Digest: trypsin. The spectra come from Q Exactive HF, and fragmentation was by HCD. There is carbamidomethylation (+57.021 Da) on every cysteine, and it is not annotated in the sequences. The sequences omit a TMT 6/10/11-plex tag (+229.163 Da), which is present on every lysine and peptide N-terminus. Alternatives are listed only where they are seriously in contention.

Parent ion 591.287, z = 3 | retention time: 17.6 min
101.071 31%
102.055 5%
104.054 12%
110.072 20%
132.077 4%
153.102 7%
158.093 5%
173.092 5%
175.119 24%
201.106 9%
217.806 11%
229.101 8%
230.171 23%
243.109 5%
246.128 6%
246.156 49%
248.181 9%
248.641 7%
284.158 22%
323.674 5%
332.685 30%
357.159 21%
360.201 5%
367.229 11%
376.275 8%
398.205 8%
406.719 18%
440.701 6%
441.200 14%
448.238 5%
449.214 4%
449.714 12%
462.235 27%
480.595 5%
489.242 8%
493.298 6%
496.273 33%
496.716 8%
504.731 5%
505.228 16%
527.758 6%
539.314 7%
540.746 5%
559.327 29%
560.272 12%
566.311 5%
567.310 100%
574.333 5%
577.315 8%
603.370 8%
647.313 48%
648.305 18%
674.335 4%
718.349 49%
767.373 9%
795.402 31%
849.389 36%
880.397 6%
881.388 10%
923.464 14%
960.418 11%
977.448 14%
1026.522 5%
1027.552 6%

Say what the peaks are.
175.12 (y1+), 246.16 (y2+), 489.24 (y4+), 647.31 (y6+), 718.35 (y7+), 849.39 (y8+), 977.45 (y9+), 367.23 (b1+), 496.27 (b2+), 248.64 (b2++), 567.31 (b3+), 284.16 (b3++), 332.69 (b4++), 795.40 (b5+), 398.21 (b5++), 923.46 (b6+), 462.24 (b6++), 527.76 (b7++), 158.09 (y1-NH3+), 960.42 (y9-NH3+), 539.31 (a3+), 201.11 (internal-PM-CO), 229.10 (internal-PM), 357.16 (internal-PMQ), 101.07 (immonium Q), 102.06 (immonium E), 104.05 (immonium M), 110.07 (immonium H), 230.17 (cleaved tag)

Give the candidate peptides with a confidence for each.
HEAPMQMASAQDAR [very strong, 99%]

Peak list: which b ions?
b1, b2, b3, b4, b5, b6 and b7.

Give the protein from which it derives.
Ras-related protein Rab-3C (Rab3c, P62824), residues 3 to 16.